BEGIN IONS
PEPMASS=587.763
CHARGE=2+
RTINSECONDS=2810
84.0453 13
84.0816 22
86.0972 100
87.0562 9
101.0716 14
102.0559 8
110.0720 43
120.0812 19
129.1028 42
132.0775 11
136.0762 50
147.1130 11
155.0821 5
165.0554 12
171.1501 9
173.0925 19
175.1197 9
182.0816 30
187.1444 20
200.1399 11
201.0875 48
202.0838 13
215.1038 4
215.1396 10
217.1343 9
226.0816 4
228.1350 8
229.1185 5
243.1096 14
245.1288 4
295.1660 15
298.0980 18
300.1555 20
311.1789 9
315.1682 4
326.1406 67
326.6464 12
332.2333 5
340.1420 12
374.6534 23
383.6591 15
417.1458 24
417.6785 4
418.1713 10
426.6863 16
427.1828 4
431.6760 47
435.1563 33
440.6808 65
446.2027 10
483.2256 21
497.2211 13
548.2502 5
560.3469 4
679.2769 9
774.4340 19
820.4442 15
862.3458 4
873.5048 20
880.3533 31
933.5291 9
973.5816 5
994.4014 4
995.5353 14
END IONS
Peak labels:
Imm-L/I: 86.0972
Imm-N: 87.0562
Imm-H: 110.0720
Imm-F: 120.0812
Imm-Y: 136.0762
y1: 182.0816
NL-CO internal: 200.1399
SN internal: 202.0838
PF-CO internal: 217.1343
NL internal: 228.1350
PF internal: 245.1288
y2: 295.1660
b2: 298.0980
SNL internal: 315.1682
b5^2: 340.1420
b6-H2O^2: 374.6534
b6^2: 383.6591
b3-H2O: 417.1458
b7-H2O^2: 431.6760
b3: 435.1563
b7^2: 440.6808
PFSN internal: 446.2027
b8^2: 497.2211
b5: 679.2769
b7-H2O: 862.3458
b7: 880.3533
Best candidate: HC(cam)HPFSNLY - 0.99
Calculated monoisotopic mass: 1173.5026 Da
Explained intensity: 53%
Bond coverage: 6 of 8
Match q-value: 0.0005
Source protein: Phospholipase A2-like central domain-containing protein (NEMVEDRAFT_v1g39271, A7RYD7)
Location: 52-60
Neutral mass: 1173.511 Da

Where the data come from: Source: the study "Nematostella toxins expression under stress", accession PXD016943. The sample was taken from Nematostella vectensis. Experimental condition: material: whole polyps (3 females pooled); strain: North Carolina population; treatment: control (20 °C, normal conditions). Peptides were generated by digestion with trypsin. Mass spectrometer Q Exactive, fragmentation HCD.